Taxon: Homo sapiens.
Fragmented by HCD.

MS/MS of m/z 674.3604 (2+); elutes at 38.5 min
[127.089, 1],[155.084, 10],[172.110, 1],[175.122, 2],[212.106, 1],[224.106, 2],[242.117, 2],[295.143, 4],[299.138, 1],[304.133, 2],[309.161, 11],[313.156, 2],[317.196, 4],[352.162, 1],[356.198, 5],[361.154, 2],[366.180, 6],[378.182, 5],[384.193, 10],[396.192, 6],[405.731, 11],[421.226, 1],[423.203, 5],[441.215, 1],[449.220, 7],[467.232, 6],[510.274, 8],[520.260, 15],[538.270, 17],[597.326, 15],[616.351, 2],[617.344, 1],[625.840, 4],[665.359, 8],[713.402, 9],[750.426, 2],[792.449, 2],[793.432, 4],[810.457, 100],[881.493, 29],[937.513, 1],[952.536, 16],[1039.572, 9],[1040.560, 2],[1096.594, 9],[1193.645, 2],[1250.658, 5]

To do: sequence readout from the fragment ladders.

The precursor at m/z 674.3604 with charge 2+ has a neutral mass of 1346.706 Da.

y-ion series, C-terminus onward, starting at 19.018 (water plus a proton):
y1 175.122: +156.104 = R
y3 317.196: +142.074 = perhaps A + A
y? 616.351: +299.155 = a gap that could be L/I + W
y? 713.402: +97.051 = P
y? 810.457: +97.055 = P
y? 881.493: +71.036 = A
y? 952.536: +71.043 = A
y? 1039.572: +87.036 = S
y? 1096.594: +57.022 = G
y? 1193.645: +97.051 = P
y? 1250.658: +57.013 = G
Whole peptide (MH+) minus the last y ion: 97.06 = P

For the b series, read from the N-terminus and start from a proton (1.007):
b2 155.084: +154.077 = a gap that could be G + P
b4 309.161: +154.077 = a gap that could be G + P
b5 396.192: +87.031 = S
b6 467.232: +71.040 = A
b7 538.270: +71.038 = A

Result: PGPGSAAPP[299.155 Da][142.074 Da]R, incomplete where a mass is shown.

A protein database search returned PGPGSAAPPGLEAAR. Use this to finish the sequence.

GLE accounts for the 299.155 gap (calc. 299.148).
AA accounts for the 142.074 gap (calc. 142.074).
Total: 1346.694 Da calculated, 1346.706 Da from the precursor.

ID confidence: 99%
Fragment ions:
810.457: y8
881.493: y9
538.270: b7
952.536: y10
520.260: b7-H2O
597.326: y13²⁺
309.161: b4
405.731: y8²⁺
384.193: int(PGSAA)
155.084: b2
713.402: y7
1096.594: y12
1039.572: y11
665.359: precursor-H2O²⁺
510.274: a7
449.220: b6-H2O
467.232: b6
396.192: b5
378.182: b5-H2O
1250.658: y14
625.840: y14²⁺
317.196: y3
793.432: y8-NH3
616.351: y6
175.122: y1
242.117: int(PGS)
1193.645: y13
224.106: int(PGS-H2O)
313.156: int(PGSA)
792.449: y8-H2O
212.106: int(GPG)
299.138: int(GPGS)
127.089: a2